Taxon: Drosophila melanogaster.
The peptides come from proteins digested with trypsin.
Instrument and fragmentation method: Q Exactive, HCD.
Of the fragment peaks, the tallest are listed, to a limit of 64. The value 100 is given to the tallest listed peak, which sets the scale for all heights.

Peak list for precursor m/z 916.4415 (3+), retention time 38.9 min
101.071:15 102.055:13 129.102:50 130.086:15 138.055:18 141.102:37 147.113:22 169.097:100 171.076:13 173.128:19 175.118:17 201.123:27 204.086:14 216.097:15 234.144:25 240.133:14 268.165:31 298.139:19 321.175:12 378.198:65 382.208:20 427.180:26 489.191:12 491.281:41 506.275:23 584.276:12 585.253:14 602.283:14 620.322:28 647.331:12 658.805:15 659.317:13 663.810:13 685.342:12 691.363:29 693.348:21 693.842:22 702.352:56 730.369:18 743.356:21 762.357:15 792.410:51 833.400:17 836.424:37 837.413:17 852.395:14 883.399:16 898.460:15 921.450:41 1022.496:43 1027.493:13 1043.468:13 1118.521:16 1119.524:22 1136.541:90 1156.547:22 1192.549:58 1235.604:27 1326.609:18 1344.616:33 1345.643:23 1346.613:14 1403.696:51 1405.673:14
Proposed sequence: ISGNTEKPAEESTPAVNTETAEIGSSK
Confidence in the match: 99%
Modified residues: none; Calculated mass: 2746.3145 Da; Precursor error: -4.3 ppm; Bonds covered: 18 of 26; Organism: Drosophila melanogaster; Measured neutral mass: 2746.303 Da; Termini: one end was not made by the enzyme; Order not shown by the fragments: I1-S2, G3-K7, P8-A9, S12-T13, P14-A15
Peak labels: 147.113: y1 +K; 234.144: y2 +S; 321.175: y3 +S; 378.198: y4 +G; 491.281: y5 +I; 620.322: y6 +E; 691.363: y7 +A; 792.410: y8 +T; 921.450: y9 +E; 1022.496: y10 +T; 1136.541: y11 +N; 1235.604: y12 +V; 1403.696: y14 +PA; 702.352: y14++; 201.123: b2 +IS; 730.369: b7; 898.460: b9 +PA; 1027.493: b10 +E; 1156.547: b11 +E; 1344.616: b13 +ST; 129.102: y1-H2O; 130.086: y1-NH3; 1118.521: y11-H2O; 693.348: y14-H2O++; 693.842: y14-NH3++; 852.395: y17-NH3++; 240.133: b3-H2O; 585.253: b6-NH3; 1326.609: b13-H2O; 663.810: b13-H2O++; 173.128: a2; 141.102: int(PA-CO); 169.097: int(PA); 216.097: int(NT); 268.165: int(PAV); 298.139: int(PAE); 382.208: int(PAVN); 427.180: int(PAEE); 102.055: E immonium; 1119.524: y11-H2O 13C